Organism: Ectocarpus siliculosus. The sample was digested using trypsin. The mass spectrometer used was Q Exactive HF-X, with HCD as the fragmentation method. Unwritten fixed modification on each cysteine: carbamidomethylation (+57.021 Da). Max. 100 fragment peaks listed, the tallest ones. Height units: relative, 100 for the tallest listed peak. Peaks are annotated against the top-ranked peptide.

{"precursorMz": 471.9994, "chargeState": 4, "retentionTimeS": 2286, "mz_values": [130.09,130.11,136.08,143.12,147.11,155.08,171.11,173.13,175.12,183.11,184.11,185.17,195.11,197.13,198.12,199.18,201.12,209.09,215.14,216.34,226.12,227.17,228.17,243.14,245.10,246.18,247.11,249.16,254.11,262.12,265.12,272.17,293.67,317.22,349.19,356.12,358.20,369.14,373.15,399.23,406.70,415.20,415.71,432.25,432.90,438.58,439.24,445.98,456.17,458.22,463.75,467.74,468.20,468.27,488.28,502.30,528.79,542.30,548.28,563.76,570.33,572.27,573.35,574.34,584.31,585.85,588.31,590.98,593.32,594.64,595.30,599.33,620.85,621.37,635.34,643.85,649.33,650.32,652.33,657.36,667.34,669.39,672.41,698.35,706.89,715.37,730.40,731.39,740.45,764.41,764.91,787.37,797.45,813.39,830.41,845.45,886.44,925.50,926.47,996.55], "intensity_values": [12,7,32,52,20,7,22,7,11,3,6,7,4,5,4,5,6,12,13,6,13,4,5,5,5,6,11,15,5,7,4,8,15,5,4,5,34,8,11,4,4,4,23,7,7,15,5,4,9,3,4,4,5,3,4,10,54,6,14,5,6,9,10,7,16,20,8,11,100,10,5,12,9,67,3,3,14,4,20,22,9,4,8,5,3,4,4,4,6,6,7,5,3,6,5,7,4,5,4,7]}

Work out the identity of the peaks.
y1 +R at 175.12 | y2 +P at 272.17 | y5 2+ +TGR at 293.67 | y6 2+ +E at 358.20 | y7 +D at 830.41 | y7 2+ at 415.71 | y9 2+ +IL at 528.79 | y10 2+ +E at 593.32 | y11 2+ +K at 657.36 | y11 3+ at 438.58 | y12 2+ +V at 706.89 | y13 2+ +D at 764.41 | y14 3+ +D at 548.28 | y15 3+ +K at 590.98 | b5 at 572.27 | b7 2+ +KE at 415.20 | b11 2+ at 650.32 | y4-NH3 at 468.27 | y6-NH3 at 698.35 | y6-H2O 2+ at 349.19 | y7-NH3 at 813.39 | y8-NH3 at 926.47 | y10-H2O 2+ at 584.31 | b2-NH3 at 226.12 | b4-NH3 at 456.17 | b7-NH3 2+ at 406.70 | p-NH3 4+ at 467.74 | KDDV internal at 458.22 | y13 2+ iso1 at 764.91

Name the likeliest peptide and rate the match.
NKDDVKEILDETGRPR
How sure: very strong, 99%

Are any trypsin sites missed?
Missed cleavage count: 2; located after K2 and K6.

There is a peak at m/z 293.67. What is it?
The peak at m/z 293.67 comes from y5 2+, that is, the last 5 residues (TGRPR), charge 2+.